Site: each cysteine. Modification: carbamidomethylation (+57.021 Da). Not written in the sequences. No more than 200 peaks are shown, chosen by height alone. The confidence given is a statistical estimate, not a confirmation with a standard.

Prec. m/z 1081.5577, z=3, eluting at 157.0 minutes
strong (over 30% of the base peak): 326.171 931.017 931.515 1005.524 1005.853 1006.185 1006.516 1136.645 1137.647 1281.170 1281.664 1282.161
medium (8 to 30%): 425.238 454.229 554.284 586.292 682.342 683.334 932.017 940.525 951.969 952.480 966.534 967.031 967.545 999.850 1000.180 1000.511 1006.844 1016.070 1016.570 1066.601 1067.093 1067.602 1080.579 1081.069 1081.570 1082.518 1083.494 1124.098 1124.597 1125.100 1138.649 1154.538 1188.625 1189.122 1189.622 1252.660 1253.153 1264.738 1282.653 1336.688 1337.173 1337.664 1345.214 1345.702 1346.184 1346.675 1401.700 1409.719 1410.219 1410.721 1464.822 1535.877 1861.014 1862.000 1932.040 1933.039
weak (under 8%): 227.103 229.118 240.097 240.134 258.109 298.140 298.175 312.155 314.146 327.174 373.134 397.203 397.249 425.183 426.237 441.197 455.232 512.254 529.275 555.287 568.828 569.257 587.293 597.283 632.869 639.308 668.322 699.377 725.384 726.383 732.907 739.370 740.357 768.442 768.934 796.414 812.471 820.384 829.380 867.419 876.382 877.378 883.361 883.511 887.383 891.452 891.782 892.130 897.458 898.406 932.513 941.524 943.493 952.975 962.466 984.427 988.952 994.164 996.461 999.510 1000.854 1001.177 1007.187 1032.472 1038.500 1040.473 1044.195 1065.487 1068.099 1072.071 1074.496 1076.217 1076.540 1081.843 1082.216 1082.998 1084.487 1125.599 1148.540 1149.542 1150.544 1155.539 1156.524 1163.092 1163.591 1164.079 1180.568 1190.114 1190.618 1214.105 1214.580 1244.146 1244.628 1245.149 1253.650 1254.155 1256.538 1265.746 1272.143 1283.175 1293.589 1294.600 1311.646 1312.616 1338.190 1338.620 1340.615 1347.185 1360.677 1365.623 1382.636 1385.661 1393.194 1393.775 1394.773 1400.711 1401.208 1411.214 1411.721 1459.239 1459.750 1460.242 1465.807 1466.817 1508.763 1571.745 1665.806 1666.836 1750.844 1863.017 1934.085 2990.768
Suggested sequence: LDPVEQGQEDTVAPEVAAEKPVGALLGPGAER - 99%
Modifications: none
Precursor mass error: +1.4 ppm
Explained intensity: 70%
Bonds covered: 23 of 31
Organism: Homo sapiens
Order not fixed by the main ion series: L1-D2, P14-V16, P21-V22, P28-R32
Fragment ions: {"227.103": "int PE", "229.118": "b2", "240.097": "int EQ-H2O", "258.109": "int EQ", "298.140": "int APE", "298.175": "a3", "312.155": "int DPV", "314.146": "int QGQ", "326.171": "b3", "327.174": "b3 M+1", "373.134": "int QED", "397.249": "a4", "425.238": "b4", "426.237": "int AEKP", "441.197": "int DPVE", "454.229": "int PVEQ", "455.232": "int PVEQ M+1", "512.254": "y5-NH3", "529.275": "y5", "554.284": "b5", "555.287": "b5 M+1", "568.828": "y12++", "569.257": "y6-NH3", "586.292": "y6", "587.293": "y6 M+1", "632.869": "y13++", "639.308": "int PVEQGQ", "682.342": "b6", "699.377": "y7", "732.907": "y15++", "739.370": "b7", "768.442": "y16++", "812.471": "y8", "867.419": "b8", "883.511": "y9", "931.017": "y19++", "931.515": "y19++ M+1", "932.017": "y19++ M+2", "932.513": "y19++ M+3", "940.525": "y10", "941.524": "y10 M+1", "966.534": "y20++", "967.031": "y20++ M+1", "996.461": "b9", "1005.524": "y30+++", "1005.853": "y30+++ M+1", "1006.185": "y30+++ M+2", "1006.516": "y30+++ M+3", "1016.070": "y21++", "1016.570": "y21++ M+1", "1066.601": "y22++", "1124.098": "y23++", "1124.597": "y23++ M+1", "1125.100": "y23++ M+2", "1125.599": "y23++ M+3", "1136.645": "y12", "1137.647": "y12 M+1", "1138.649": "y12 M+2", "1180.568": "b23++", "1188.625": "y24++", "1189.122": "y24++ M+1", "1189.622": "y24++ M+2", "1190.114": "y24++ M+3", "1244.146": "y25-NH3++", "1252.660": "y25++", "1253.153": "y25++ M+1", "1253.650": "y25++ M+2", "1254.155": "y25++ M+3", "1264.738": "y13", "1265.746": "y13 M+1", "1272.143": "y26-H2O++", "1281.170": "y26++", "1281.664": "y26++ M+1", "1282.161": "y26++ M+2", "1282.653": "y26++ M+3", "1293.589": "b12-H2O", "1294.600": "b12-H2O M+1", "1336.688": "y27-NH3++", "1345.214": "y27++", "1365.623": "b13-NH3", "1382.636": "b13", "1393.775": "y14", "1394.773": "y14 M+1", "1400.711": "y28-H2O++", "1401.208": "y28-H2O++ M+1", "1401.700": "y28-H2O++ M+2", "1409.719": "y28++", "1410.219": "y28++ M+1", "1410.721": "y28++ M+2", "1411.214": "y28++ M+3", "1459.239": "y29++", "1459.750": "y29++ M+1", "1460.242": "y29++ M+2", "1464.822": "y15", "1535.877": "y16", "1861.014": "y19", "1932.040": "y20", "1933.039": "y20 M+1"}

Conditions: Species: Homo sapiens. Sample conditions: material: peripheral blood mononuclear cell nuclear extract; treatment: none (nuclear proteome); extract: nuclear extract, FASP digest; method: label-free, SAX fractionation; fraction: SAX pH 3. The proteins were cleaved with trypsin. Fragmentation: HCD.